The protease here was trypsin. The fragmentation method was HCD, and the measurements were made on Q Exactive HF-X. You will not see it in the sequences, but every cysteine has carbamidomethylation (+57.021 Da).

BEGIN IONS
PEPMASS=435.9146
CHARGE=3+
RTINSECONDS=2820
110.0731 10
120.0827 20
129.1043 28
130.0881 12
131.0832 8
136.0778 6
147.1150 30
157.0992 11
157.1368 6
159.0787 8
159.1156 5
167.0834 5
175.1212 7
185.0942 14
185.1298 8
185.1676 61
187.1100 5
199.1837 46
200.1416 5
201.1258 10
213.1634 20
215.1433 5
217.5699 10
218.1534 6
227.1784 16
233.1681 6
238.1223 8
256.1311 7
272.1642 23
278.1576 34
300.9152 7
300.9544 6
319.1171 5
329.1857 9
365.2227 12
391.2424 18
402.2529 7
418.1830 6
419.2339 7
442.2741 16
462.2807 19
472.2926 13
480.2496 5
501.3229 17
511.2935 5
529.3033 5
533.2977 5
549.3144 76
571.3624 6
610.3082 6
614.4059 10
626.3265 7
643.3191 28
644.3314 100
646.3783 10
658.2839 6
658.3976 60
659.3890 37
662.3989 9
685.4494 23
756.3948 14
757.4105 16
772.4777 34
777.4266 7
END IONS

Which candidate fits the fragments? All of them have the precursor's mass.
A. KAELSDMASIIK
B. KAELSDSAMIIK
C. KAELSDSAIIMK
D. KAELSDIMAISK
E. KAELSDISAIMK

Answer: E
Ion matches (b and y): 8 for A, 8 for B, 10 for C, 11 for D and 13 for E.

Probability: 99%
Peaks accounted for: 129.1043 is y1-H2O, 130.0881 is y1-NH3, 147.1150 is y1, 200.1416 is b2, 272.1642 is int. ISA, 278.1576 is y2, 329.1857 is b3, 391.2424 is y3, 442.2741 is b4, 462.2807 is y4, 511.2935 is b5-H2O, 529.3033 is b5, 549.3144 is y5, 626.3265 is b6-H2O, 644.3314 is b6, 662.3989 is y6, 757.4105 is b7, 777.4266 is y7